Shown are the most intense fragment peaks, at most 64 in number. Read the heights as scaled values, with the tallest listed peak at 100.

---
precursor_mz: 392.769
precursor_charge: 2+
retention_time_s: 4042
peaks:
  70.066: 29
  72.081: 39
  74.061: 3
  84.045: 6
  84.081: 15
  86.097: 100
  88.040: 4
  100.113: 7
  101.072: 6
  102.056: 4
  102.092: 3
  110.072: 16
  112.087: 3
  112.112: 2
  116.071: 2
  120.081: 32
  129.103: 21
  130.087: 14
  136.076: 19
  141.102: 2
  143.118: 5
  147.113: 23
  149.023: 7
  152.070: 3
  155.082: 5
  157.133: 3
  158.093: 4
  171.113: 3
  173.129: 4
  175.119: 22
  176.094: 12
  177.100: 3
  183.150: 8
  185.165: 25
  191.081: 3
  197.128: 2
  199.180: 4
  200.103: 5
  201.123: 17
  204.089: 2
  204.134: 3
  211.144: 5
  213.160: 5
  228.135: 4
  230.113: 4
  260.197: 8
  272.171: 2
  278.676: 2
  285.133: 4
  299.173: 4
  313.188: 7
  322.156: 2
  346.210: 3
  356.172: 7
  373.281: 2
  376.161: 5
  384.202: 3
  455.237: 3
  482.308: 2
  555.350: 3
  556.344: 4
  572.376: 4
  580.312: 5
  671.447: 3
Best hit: LVQAILK
Confidence: uncertain, 50%
Not ruled out: IVQALIK (uncertain, 50%)
Observed mass: 783.523 Da
Peak assignments (first sequence): y1 +K = 147.113; y2 +L = 260.197; y3 +I = 373.281; y5 +QA = 572.376; y6 +V = 671.447; b2 +LV = 213.160; y1-H2O = 129.103; y1-NH3 = 130.087; y5-NH3 = 555.350; a2 = 185.165; internal VQA = 299.173; internal QAI = 313.188; imm V = 72.081; imm Q-NH3 = 84.045; imm K-NH3 = 84.081; imm L/I = 86.097; imm Q = 101.072

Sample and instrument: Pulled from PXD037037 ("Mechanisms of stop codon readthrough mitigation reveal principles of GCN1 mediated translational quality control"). The study's record names Caenorhabditis elegans and Homo sapiens. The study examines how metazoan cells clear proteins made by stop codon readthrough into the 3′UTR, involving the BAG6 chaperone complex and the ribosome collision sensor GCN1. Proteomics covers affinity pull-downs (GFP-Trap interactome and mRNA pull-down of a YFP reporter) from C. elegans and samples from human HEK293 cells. Enzyme: trypsin. Spectra were recorded on Q Exactive HF using HCD fragmentation.